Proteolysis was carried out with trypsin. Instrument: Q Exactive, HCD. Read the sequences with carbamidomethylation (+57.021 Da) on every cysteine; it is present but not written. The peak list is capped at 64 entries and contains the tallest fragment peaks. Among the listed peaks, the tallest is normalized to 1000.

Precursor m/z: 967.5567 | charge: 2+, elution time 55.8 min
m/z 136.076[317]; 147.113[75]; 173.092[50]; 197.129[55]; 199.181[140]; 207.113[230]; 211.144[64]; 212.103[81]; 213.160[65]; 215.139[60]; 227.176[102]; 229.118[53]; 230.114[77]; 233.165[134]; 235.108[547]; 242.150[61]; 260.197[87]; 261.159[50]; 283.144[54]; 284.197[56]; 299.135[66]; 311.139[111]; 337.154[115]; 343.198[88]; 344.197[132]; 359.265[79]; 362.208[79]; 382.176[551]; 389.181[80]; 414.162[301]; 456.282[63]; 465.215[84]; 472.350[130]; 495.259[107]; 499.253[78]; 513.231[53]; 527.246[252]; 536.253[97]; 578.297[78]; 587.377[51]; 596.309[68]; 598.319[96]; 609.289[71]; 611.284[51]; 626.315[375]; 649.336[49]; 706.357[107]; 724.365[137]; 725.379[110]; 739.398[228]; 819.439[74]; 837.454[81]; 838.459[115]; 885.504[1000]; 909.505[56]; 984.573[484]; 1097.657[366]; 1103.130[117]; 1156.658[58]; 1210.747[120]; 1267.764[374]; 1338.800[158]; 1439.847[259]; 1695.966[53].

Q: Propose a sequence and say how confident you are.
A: {"AYFITAGLIVPNSDIVIK": "99%"}

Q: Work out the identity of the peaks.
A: 147.113: y1, 260.197: y2, 359.265: y3, 472.350: y4, 587.377: y5, 885.504: y8, 984.573: y9, 1097.657: y10, 1210.747: y11, 1267.764: y12, 1338.800: y13, 1439.847: y14, 235.108: b2, 382.176: b3, 495.259: b4, 596.309: b5, 724.365: b7, 837.454: b8, 578.297: b5-H2O, 649.336: b6-H2O, 706.357: b7-H2O, 819.439: b8-H2O, 207.113: a2, 173.092: internal TA, 197.129: internal VP, 199.181: internal LI-CO, 212.103: internal PN, 213.160: internal IV, 215.139: internal IT, 227.176: internal LI, 229.118: internal DI, 230.114: internal TAG, 233.165: internal FI-CO, 242.150: internal AGL, 261.159: internal FI, 283.144: internal YF-CO, 284.197: internal GLI, 299.135: internal PNS, 311.139: internal YF, 343.198: internal ITAG, 344.197: internal FIT-H2O, 362.208: internal FIT, 414.162: internal PNSD, 527.246: internal PNSDI, 626.315: internal PNSDIV, 136.076: Imm-Y

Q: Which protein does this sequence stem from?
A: 3-phosphoshikimate 1-carboxyvinyltransferase (aroA, A3DGD9, Acetivibrio thermocellus), residues 235 to 252.

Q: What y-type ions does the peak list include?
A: y1, y2, y3, y4, y5, y8, y9, y10, y11, y12, y13 and y14.

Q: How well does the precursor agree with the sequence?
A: With a calculated m/z of 967.5535, the error comes to +3.3 ppm.

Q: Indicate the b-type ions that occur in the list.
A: b2, b3, b4, b5, b7 and b8.